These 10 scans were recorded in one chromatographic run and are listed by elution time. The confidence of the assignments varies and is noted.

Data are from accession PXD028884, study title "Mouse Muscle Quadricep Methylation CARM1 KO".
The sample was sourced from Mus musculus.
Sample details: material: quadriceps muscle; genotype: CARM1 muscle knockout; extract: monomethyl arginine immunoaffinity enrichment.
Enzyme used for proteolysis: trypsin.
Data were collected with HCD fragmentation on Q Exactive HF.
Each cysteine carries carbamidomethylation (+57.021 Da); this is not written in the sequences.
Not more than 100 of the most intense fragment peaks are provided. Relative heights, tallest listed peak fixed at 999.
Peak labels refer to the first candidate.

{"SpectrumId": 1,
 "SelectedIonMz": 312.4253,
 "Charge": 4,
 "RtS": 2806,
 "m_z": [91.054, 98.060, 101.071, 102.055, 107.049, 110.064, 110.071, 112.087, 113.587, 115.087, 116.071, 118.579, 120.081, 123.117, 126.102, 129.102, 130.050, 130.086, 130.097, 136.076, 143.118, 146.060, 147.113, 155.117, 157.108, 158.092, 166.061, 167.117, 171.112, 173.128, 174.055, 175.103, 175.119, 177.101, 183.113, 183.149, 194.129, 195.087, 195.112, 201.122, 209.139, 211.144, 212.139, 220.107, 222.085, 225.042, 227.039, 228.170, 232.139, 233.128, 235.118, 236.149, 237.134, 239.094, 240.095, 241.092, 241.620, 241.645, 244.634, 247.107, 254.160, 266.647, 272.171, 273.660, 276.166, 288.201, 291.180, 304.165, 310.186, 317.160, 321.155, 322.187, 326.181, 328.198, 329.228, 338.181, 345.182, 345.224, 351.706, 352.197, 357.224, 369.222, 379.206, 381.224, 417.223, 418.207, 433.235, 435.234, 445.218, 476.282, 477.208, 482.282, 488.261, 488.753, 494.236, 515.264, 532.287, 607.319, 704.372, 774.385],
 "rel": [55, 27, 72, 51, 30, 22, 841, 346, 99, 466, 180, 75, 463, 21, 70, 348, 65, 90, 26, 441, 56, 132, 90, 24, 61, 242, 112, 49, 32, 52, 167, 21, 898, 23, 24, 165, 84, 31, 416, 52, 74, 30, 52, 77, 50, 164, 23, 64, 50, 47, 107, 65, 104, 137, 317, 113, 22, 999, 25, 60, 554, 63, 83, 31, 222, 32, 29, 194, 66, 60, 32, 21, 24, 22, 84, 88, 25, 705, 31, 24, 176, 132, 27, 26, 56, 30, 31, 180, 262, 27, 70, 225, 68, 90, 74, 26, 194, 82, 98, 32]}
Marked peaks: 175.119 (y1), 338.181 (y2), 435.234 (y3), 532.287 (y4), 266.647 (y4 2+), 351.706 (y5 2+), 433.235 (y6 2+), 254.160 (b2), 157.108 (y1-H2O), 158.092 (y1-NH3), 321.155 (y2-NH3), 417.223 (y3-H2O), 418.207 (y3-NH3), 515.264 (y4-NH3), 488.753 (y7-NH3 2+), 236.149 (b2-H2O), 237.134 (b2-NH3), 118.579 (b2-H2O 2+), 101.071 (Imm-Q), 112.087 (Imm-R-NH3), 136.076 (Imm-Y)
Best match: RPQYR(+14.02)PPYR (probable, 90%)
Backbone bonds with an ion: 7 of 8
Protein match: Y-box-binding protein 3 (Ybx3, Q9JKB3)
Species: Mus musculus

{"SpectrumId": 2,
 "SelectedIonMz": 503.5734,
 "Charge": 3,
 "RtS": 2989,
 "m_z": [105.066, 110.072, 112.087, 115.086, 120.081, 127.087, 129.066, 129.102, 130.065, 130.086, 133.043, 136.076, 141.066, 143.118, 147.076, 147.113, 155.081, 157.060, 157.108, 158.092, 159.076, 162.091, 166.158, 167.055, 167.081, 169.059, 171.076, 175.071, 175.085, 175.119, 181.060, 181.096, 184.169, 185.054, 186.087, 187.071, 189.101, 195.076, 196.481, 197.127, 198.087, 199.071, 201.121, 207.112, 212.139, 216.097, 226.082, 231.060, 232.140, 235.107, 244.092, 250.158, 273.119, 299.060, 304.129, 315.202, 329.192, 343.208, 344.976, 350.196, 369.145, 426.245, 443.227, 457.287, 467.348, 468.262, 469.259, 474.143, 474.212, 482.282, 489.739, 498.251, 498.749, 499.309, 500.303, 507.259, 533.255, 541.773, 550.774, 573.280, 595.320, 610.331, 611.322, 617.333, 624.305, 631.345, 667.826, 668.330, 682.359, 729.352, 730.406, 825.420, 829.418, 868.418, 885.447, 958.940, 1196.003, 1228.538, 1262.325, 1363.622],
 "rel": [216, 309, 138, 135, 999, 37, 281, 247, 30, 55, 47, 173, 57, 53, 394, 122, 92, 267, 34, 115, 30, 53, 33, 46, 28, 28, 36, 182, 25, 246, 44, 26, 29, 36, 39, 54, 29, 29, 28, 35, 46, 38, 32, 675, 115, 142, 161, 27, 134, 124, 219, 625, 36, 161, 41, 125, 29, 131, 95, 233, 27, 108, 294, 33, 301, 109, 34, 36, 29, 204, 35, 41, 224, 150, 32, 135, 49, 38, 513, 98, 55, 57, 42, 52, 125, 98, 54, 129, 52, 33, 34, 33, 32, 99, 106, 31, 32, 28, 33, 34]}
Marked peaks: 175.119 (y1), 232.140 (y2), 499.309 (y4), 250.158 (y4 2+), 350.196 (y6 2+), 885.447 (y8), 443.227 (y8 2+), 507.259 (y9 2+), 550.774 (y10 2+), 624.305 (y11 2+), 667.826 (y12 2+), 175.071 (b2), 157.108 (y1-H2O), 158.092 (y1-NH3), 482.282 (y4-NH3), 611.322 (y5-NH3), 682.359 (y6-NH3), 868.418 (y8-NH3), 498.251 (y9-H2O 2+), 498.749 (y9-NH3 2+), 541.773 (y10-H2O 2+), 157.060 (b2-H2O), 244.092 (b3-H2O), 147.076 (a2), 159.076 (internal GE-CO), 169.059 (internal GE-H2O), 186.087 (internal QG), 187.071 (internal GE), 198.087 (internal SQ-H2O), 207.112 (internal SF-CO), 216.097 (internal SQ), 235.107 (internal SF), 273.119 (internal SQG), 112.087 (Imm-R-NH3), 120.081 (Imm-F)
Best match: SSSFSQGEAEPR(+14.02)GR (probable, 85%); alternatively none of these (unlikely, 15%)
Backbone bonds with an ion: 9 of 13
Protein match: Striated muscle-specific serine/threonine-protein kinase (Speg, Q62407)
Species: Mus musculus

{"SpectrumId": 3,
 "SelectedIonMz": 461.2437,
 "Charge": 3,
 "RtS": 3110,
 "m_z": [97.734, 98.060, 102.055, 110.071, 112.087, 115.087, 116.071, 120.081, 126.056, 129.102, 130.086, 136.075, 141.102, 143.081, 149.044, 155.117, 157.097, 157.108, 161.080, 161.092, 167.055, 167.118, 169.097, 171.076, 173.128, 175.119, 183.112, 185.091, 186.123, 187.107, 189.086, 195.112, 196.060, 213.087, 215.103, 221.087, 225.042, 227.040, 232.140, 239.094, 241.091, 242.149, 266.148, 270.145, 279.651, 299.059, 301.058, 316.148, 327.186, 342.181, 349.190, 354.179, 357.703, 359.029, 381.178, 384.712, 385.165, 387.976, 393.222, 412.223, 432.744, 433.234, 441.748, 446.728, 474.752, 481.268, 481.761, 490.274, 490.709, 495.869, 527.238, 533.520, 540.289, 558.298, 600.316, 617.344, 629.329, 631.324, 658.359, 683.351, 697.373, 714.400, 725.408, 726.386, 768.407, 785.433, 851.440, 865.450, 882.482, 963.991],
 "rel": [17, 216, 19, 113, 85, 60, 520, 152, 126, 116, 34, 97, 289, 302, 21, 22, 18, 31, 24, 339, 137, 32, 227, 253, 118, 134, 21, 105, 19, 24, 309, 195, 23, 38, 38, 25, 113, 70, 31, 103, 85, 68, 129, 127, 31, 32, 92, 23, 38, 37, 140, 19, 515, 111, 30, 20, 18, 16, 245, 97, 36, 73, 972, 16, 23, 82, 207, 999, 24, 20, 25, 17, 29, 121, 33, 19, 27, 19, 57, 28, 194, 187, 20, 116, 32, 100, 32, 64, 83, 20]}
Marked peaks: 175.119 (y1), 232.140 (y2), 617.344 (y6), 714.400 (y7), 357.703 (y7 2+), 785.433 (y8), 393.222 (y8 2+), 882.482 (y9), 441.748 (y9 2+), 490.274 (y10 2+), 189.086 (b2), 157.108 (y1-H2O), 600.316 (y6-NH3), 697.373 (y7-NH3), 349.190 (y7-NH3 2+), 768.407 (y8-NH3), 384.712 (y8-NH3 2+), 432.744 (y9-H2O 2+), 433.234 (y9-NH3 2+), 481.268 (y10-H2O 2+), 481.761 (y10-NH3 2+), 171.076 (b2-H2O), 270.145 (b3-H2O), 161.092 (a2), 141.102 (internal PA-CO), 157.097 (internal PS-CO), 167.118 (internal PP-CO), 169.097 (internal PA), 185.091 (internal PS), 187.107 (internal VD-CO), 195.112 (internal PP), 213.087 (internal DP), 215.103 (internal VD), 266.148 (internal PPA), 316.148 (internal TVD), 381.178 (internal DPPA), 540.289 (internal PSAGR(+14.02)G), 112.087 (Imm-R-NH3)
Best match: STVDPPAPSAGR(+14.02)GR (probable, 85%); alternatively none of these (unlikely, 15%)
Backbone bonds with an ion: 8 of 13
Protein match: T-complex protein 1 subunit eta (Cct7, P80313)
Species: Mus musculus

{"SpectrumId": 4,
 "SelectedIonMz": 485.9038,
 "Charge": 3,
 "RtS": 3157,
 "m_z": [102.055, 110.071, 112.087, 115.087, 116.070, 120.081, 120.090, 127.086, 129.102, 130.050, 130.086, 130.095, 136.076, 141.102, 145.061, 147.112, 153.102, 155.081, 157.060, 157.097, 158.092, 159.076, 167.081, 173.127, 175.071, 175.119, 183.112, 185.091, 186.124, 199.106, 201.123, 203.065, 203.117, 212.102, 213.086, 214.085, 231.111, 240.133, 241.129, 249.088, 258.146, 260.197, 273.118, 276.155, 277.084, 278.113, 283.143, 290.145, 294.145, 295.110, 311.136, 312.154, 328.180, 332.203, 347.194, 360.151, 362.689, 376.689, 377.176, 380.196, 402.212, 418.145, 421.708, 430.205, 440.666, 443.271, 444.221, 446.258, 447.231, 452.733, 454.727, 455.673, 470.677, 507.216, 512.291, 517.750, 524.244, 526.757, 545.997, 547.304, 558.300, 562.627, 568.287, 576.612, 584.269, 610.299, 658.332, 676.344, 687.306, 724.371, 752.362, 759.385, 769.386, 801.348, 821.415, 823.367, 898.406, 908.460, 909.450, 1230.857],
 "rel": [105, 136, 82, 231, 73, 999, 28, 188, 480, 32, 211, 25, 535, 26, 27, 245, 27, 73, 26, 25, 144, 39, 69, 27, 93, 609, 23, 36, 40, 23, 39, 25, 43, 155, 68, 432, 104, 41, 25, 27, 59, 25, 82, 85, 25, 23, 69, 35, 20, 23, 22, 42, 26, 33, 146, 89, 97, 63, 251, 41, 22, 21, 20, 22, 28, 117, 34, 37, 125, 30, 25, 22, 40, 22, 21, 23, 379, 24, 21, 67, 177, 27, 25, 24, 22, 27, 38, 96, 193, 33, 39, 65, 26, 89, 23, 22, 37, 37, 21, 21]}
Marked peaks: none
Best match: unknown

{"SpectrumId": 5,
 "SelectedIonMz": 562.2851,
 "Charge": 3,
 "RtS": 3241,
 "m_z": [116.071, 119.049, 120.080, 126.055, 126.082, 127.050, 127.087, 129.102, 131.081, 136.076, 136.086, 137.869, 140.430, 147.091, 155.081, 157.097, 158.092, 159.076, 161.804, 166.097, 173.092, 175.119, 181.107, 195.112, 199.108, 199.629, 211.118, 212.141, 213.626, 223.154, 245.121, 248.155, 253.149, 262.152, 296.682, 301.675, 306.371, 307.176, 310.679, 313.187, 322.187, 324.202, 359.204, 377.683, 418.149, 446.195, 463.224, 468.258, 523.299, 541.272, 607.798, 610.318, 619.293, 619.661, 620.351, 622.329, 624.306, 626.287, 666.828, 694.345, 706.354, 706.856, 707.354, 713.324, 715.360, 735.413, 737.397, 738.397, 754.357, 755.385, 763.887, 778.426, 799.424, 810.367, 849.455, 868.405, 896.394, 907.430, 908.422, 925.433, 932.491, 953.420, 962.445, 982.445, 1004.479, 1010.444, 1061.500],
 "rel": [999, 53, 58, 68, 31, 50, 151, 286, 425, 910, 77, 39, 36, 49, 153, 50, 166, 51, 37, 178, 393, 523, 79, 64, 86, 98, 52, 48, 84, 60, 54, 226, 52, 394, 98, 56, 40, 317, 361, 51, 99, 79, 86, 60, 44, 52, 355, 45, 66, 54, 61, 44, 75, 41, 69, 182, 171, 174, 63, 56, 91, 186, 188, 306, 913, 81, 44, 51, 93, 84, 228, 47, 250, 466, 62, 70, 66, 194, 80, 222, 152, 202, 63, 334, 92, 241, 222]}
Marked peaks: 175.119 (y1), 262.152 (y2), 463.224 (y5), 626.287 (y6), 713.324 (y7), 810.367 (y8), 907.430 (y9), 1004.479 (y10), 1061.500 (y11), 666.828 (y13 2+), 715.360 (y14 2+), 763.887 (y15 2+), 159.076 (b2), 778.426 (b8), 158.092 (y1-NH3), 245.121 (y2-NH3), 446.195 (y5-NH3), 607.798 (y12-NH3 2+), 706.354 (y14-H2O 2+), 706.856 (y14-NH3 2+), 755.385 (y15-NH3 2+), 131.081 (a2), 127.087 (internal GP-CO), 155.081 (internal GP), 195.112 (internal PP), 199.108 (internal PT), 523.299 (internal PPTR(+14.02)G), 620.351 (internal PPTR(+14.02)GP), 136.076 (Imm-Y), 707.354 (y14-NH3 2+ 13C)
Best match: SAPPTR(+14.02)GPPPSYGGSSR (probable, 85%); alternatively none of these (unlikely, 15%)
Backbone bonds with an ion: 12 of 16

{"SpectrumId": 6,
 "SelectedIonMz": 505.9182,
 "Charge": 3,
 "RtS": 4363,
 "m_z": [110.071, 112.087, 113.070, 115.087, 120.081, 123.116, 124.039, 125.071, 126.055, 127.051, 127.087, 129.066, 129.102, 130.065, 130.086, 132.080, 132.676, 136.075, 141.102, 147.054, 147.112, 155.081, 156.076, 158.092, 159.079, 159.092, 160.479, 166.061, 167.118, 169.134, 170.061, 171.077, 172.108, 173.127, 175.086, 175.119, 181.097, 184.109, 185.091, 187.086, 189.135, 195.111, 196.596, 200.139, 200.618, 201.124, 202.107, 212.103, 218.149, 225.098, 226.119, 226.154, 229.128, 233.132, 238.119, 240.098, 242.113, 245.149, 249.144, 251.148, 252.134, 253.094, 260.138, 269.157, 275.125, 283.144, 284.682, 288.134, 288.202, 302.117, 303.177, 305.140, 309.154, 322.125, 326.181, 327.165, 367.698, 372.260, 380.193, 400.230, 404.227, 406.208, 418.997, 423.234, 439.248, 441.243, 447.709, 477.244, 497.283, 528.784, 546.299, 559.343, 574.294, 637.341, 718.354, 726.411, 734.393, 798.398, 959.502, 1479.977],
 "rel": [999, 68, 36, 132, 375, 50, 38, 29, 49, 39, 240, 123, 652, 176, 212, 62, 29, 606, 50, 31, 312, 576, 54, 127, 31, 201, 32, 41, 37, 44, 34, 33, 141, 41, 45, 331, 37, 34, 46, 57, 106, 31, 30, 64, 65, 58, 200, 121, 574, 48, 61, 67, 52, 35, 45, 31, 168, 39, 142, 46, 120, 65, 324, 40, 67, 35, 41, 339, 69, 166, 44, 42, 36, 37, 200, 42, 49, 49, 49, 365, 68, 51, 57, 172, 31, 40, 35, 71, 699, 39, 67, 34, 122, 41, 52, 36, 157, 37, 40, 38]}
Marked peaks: 189.135 (y1), 303.177 (y3), 400.230 (y4), 200.618 (y4 2+), 497.283 (y5), 249.144 (y5 2+), 798.398 (y8), 242.113 (b3), 718.354 (b9), 172.108 (y1-NH3), 229.128 (y2-NH3), 637.341 (y7-CH4SO), 734.393 (y8-CH4SO), 959.502 (y11-CH4SO), 127.051 (b2-H2O)
Best match: SGPPGPPGAPGM(+15.99)PPGGR(+14.02) (unlikely, 25%); alternatively SGPPGPPGAP(+15.99)GMPPGGR(+14.02) (unlikely, 15%); alternatively none of these (possible, 60%)
Localization is not certain.

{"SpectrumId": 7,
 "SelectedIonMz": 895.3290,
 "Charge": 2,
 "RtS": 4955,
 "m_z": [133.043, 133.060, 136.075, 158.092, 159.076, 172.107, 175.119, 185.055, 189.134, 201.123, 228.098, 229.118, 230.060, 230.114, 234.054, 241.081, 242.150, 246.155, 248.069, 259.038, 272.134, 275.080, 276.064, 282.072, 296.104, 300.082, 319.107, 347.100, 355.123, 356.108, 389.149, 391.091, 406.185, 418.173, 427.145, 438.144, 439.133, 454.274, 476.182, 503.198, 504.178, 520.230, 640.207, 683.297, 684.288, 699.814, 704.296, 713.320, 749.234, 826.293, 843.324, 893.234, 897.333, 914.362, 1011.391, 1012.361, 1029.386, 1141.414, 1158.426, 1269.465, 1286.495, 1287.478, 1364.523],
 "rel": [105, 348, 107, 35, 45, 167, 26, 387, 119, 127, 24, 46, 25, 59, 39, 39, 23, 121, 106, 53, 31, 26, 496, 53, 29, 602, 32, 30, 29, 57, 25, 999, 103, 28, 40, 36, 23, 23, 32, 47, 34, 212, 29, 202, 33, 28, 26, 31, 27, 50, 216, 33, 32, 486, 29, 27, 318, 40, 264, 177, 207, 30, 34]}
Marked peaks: 189.134 (y1), 246.155 (y2), 406.185 (y3), 520.230 (y4), 683.297 (y5), 843.324 (y6), 914.362 (y7), 1029.386 (y8), 1158.426 (y9), 1286.495 (y10), 276.064 (b2), 391.091 (b3), 504.178 (b4), 172.107 (y1-NH3), 503.198 (y4-NH3), 826.293 (y6-NH3), 897.333 (y7-NH3), 1011.391 (y8-H2O), 1012.361 (y8-NH3), 1141.414 (y9-NH3), 1269.465 (y10-NH3), 248.069 (a2), 476.182 (a4), 201.123 (internal DL-CO), 229.118 (internal DL), 242.150 (internal LQ), 275.080 (internal NC), 347.100 (internal DAC), 389.149 (internal CDL), 438.144 (internal CYN), 133.043 (Imm-C(cam)), 136.075 (Imm-Y)
Best match: DCDLQEDACYNCGR(+14.02) (probable, 85%); alternatively none of these (unlikely, 15%)
Backbone bonds with an ion: 12 of 13

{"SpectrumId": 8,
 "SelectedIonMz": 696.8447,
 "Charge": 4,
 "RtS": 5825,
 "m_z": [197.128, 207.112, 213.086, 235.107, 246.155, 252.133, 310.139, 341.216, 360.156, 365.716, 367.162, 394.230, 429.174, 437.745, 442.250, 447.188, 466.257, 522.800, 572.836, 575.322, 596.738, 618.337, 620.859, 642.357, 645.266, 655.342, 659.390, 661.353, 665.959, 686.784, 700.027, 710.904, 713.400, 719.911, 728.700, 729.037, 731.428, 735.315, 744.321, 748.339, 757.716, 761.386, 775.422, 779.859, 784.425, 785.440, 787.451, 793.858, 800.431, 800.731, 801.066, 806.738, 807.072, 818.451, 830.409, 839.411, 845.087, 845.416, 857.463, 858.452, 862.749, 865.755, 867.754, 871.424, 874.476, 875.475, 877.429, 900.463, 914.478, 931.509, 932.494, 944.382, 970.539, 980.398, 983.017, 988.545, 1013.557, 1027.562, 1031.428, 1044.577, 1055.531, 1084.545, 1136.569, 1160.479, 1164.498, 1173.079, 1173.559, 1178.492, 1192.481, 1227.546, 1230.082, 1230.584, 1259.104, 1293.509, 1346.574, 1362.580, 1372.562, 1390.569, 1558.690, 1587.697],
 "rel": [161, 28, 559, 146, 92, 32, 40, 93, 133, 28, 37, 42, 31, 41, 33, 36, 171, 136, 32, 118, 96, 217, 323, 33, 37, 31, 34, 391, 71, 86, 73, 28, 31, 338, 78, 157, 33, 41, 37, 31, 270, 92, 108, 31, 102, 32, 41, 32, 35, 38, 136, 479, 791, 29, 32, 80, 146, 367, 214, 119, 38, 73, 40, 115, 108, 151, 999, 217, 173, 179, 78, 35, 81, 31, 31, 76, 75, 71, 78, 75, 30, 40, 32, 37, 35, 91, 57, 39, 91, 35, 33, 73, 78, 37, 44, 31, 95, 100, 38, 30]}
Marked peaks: 246.155 (y2), 659.390 (y6), 365.716 (y7 2+), 787.451 (y8), 394.230 (y8 2+), 874.476 (y9), 437.745 (y9 2+), 931.509 (y10), 466.257 (y10 2+), 1044.577 (y11), 522.800 (y11 2+), 620.859 (y13 2+), 719.911 (y15 2+), 784.425 (y16 2+), 575.322 (y17 3+), 618.337 (y18 3+), 661.353 (y19 3+), 728.700 (y21 3+), 757.716 (y22 3+), 806.738 (y23 3+), 845.087 (y24 3+), 877.429 (y25 3+), 252.133 (b3), 367.162 (b4), 642.357 (y6-NH3), 713.400 (y7-NH3), 857.463 (y9-NH3), 914.478 (y10-NH3), 1027.562 (y11-NH3), 710.904 (y15-H2O 2+), 775.422 (y16-H2O 2+), 983.017 (y19-NH3 2+), 197.128 (internal PV), 207.112 (internal FS-CO), 213.086 (internal PD), 235.107 (internal FS), 310.139 (internal PPD), 360.156 (internal PDF), 447.188 (internal PDFS), 729.037 (y21 3+ 13C), 807.072 (y23 3+ 13C), 845.416 (y24 3+ 13C)
Best match: GPPDFSSDEEREPTPVLGSGASVGR(+14.02)GR(+14.02) (likely, 75%); alternatively none of these (unlikely, 25%)

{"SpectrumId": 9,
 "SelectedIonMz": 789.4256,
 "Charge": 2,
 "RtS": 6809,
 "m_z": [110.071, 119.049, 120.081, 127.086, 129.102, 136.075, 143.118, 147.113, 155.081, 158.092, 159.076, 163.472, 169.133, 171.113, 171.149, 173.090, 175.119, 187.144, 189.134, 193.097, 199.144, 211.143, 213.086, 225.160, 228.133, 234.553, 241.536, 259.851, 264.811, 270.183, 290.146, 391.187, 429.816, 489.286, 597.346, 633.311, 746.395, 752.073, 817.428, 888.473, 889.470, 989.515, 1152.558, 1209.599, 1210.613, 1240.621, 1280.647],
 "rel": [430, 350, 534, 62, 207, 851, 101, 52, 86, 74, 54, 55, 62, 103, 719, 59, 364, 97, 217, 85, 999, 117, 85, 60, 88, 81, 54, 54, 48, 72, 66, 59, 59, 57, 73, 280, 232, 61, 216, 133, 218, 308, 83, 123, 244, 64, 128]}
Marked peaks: 189.134 (y1), 633.311 (y5), 746.395 (y6), 817.428 (y7), 888.473 (y8), 989.515 (y9), 1209.599 (y11), 1280.647 (y12), 199.144 (b2), 171.149 (a2), 143.118 (internal VA-CO), 155.081 (internal TA-H2O), 171.113 (internal VA), 173.090 (internal TA), 228.133 (internal LN), 136.075 (Imm-Y)
Best match: VVVAGYTAALNCAVR(+14.02) (likely, 80%); alternatively none of these (unlikely, 20%)

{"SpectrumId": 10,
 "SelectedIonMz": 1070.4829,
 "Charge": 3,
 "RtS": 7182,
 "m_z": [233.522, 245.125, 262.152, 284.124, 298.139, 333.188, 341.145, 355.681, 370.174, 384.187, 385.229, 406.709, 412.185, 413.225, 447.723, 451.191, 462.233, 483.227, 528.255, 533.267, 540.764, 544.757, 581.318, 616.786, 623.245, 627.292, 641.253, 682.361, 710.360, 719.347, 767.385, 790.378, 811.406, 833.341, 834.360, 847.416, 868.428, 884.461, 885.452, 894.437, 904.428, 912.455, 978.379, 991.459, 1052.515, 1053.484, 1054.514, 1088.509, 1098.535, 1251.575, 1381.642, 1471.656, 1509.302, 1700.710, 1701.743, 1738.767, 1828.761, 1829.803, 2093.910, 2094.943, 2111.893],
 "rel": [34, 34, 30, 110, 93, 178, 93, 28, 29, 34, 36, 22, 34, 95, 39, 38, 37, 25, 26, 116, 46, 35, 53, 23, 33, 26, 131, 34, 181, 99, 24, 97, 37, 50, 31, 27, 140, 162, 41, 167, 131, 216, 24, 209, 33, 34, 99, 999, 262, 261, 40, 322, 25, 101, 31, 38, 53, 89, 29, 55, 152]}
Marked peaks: 262.152 (y2), 333.188 (y3), 462.233 (y4), 533.267 (y5), 719.347 (y6), 790.378 (y7), 847.416 (y8), 904.428 (y9), 991.459 (y10), 1088.509 (y11), 544.757 (y11 2+), 1251.575 (y12), 1471.656 (y14), 1700.710 (y17), 1828.761 (y19), 2111.893 (y22), 413.225 (b5), 581.318 (b7), 710.360 (b8), 355.681 (b8 2+), 811.406 (b9), 912.455 (b10), 1098.535 (b11), 1381.642 (b14), 1738.767 (b19), 245.125 (y2-NH3), 2093.910 (y22-H2O), 894.437 (b10-H2O), 447.723 (b10-H2O 2+), 540.764 (b11-H2O 2+), 385.229 (a5), 682.361 (a8), 884.461 (a10), 284.124 (internal PGE), 298.139 (internal PAE), 341.145 (internal PGEG), 370.174 (internal PSGGA), 412.185 (internal PGEGA)
Best match: GR(+14.02)GGAPAETTWPGEGAGGDGYYPSGGAWAEASR (probable, 85%); alternatively none of these (unlikely, 15%)
Backbone bonds with an ion: 20 of 32
Protein match: BAG family molecular chaperone regulator 4 (Bag4, Q8CI61)
Species: Mus musculus